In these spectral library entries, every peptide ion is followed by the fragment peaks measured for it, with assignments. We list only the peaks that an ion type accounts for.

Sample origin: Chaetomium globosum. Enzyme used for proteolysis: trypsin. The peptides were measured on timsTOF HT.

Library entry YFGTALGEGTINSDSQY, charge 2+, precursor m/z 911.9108
(292.129;19) <y2-H2O>
(293.113;42) <y2-NH3>
(310.139;35) <y2>
(311.138;15) <b2>
(343.199;13) <internal GTAL>
(380.144;26) <y3-NH3>
(397.171;26) <y3>
(469.210;18) <b4>
(512.254;12) <a5>
(522.237;44) <b5-H2O>
(540.248;49) <b5>
(581.222;14) <y5-H2O>
(582.214;14) <y5-NH3>
(599.233;19) <y5>
(625.333;31) <a6>
(635.318;21) <b6-H2O>
(653.330;100) <b6>
(692.329;21) <b7-H2O>
(696.260;14) <y6-NH3>
(710.348;13) <b7>
(713.278;62) <y6>
(839.397;62) <b8>
(896.411;20) <b9>
(902.894;19) <parent-H2O^2>
(979.458;35) <b10-H2O>
(984.412;15) <y9>
(997.469;43) <b10>
(1110.543;23) <b11>
(1170.491;55) <y11>
(1426.658;16) <b14>
Est. probability: 0.99